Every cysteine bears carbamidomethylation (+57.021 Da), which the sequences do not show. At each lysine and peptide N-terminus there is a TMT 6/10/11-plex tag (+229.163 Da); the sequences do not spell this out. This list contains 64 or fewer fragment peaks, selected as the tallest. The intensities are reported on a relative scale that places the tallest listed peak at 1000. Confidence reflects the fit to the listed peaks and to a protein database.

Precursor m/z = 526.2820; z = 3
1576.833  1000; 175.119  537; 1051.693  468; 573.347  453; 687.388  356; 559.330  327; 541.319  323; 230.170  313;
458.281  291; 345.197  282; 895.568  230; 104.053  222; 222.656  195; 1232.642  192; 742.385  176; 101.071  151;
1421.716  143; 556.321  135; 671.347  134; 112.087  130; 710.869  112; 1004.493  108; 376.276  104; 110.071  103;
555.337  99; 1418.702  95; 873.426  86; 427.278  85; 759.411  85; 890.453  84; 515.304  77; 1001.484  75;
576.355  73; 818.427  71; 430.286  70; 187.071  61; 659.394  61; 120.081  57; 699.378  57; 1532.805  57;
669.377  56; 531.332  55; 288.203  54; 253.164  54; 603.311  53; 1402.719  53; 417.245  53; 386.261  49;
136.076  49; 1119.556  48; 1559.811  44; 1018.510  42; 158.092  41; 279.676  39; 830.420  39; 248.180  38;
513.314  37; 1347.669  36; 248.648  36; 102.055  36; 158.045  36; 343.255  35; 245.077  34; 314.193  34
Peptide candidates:
1) DLTQMADELRR - firm
Mods: only the fixed ones; Elemental formula: C62[13C]4H114N19[15N]O22S; Calculated mass: 1575.8242 Da; Precursor mass error: -0.0 ppm; Explained intensity: 74%; Cleavages seen: 8 of 10; From protein: N-alpha-acetyltransferase 10 (NAA10, P41227); Organism: Homo sapiens; Precursor neutral mass: 1575.824 Da
Identified fragments:
1576.833  1000 precursor; 175.119  537 y1; 1051.693  468 unassigned; 573.347  453 y4; 687.388  356 b4; 559.330  327 b3; 541.319  323 b3-H2O; 230.170  313 cleaved tag;
458.281  291 b2; 345.197  282 b1; 895.568  230 unassigned; 104.053  222 imm. M; 222.656  195 y3(2+); 1232.642  192 y10; 742.385  176 y6-NH3; 101.071  151 imm. Q;
1421.716  143 unassigned; 556.321  135 y4-NH3; 671.347  134 y5-NH3; 112.087  130 imm. R-NH3; 710.869  112 unassigned; 1004.493  108 b7; 376.276  104 unassigned; 110.071  103 unassigned;
555.337  99 y4-H2O; 1418.702  95 unassigned; 873.426  86 y7-NH3; 427.278  85 y3-NH3; 759.411  85 y6; 890.453  84 y7; 515.304  77 unassigned; 1001.484  75 y8-NH3;
576.355  73 unassigned; 818.427  71 b5; 430.286  70 a2; 187.071  61 int AD; 659.394  61 a4; 120.081  57 unassigned; 699.378  57 unassigned; 1532.805  57 unassigned;
669.377  56 b4-H2O; 531.332  55 a3; 288.203  54 unassigned; 253.164  54 unassigned; 603.311  53 unassigned; 1402.719  53 b10; 417.245  53 unassigned; 386.261  49 unassigned;
136.076  49 unassigned; 1119.556  48 y9; 1559.811  44 unassigned; 1018.510  42 y8; 158.092  41 y1-NH3; 279.676  39 unassigned; 830.420  39 unassigned; 248.180  38 unassigned;
513.314  37 unassigned; 1347.669  36 unassigned; 248.648  36 unassigned; 102.055  36 imm. E; 158.045  36 unassigned; 343.255  35 unassigned; 245.077  34 int DE; 314.193  34 y2-NH3

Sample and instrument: The sample originates from Homo sapiens. Recorded for this sample: material: esophageal biopsy; multiplexed: Barrett's esophagus, paired adjacent normal and non-Barrett's control biopsies. Digestion enzyme: trypsin. Acquisition was done on Q Exactive HF-X. Where isotope peaks gave a fragment's charge, it was converted to its singly charged m/z.